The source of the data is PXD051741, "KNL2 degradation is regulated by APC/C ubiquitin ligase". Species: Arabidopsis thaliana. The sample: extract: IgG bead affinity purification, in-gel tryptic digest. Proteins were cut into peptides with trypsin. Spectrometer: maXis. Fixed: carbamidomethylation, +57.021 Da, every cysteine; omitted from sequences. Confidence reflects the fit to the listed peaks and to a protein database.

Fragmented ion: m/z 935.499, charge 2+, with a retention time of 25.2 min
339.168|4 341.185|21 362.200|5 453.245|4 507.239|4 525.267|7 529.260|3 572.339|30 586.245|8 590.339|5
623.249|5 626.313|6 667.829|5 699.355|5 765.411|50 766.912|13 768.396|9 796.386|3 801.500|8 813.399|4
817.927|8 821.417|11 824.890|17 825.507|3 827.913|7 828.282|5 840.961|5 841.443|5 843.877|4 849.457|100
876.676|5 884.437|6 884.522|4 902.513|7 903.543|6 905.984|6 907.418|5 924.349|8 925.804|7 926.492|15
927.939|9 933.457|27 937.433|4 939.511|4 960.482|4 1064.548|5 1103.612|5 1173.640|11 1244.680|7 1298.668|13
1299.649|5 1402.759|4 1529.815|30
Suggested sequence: TAPAPSTAAAETTKPLSAGK
Assignment confidence: very likely, 90%
Matched intensity: 57% | Observed mass: 1868.983 Da | Cleavage: one end was not made by the enzyme | Residues the ladder does not order: T1-A2, P3-A4, P5-S6, A10-K14, P15-L16, S17-K20
Peak assignments:
  362.200 y4
  572.339 y6 +PL
  1173.640 y12
  1244.680 y13 +A
  1529.815 y16 +PST
  765.411 y16++
  849.457 y18++ +PA
  341.185 b4
  525.267 b6 +PS
  626.313 b7 +T
  768.396 b9 +AA
  1298.668 b14
  884.522 y9-H2O
  821.417 b10-H2O
  926.492 parent-H2O++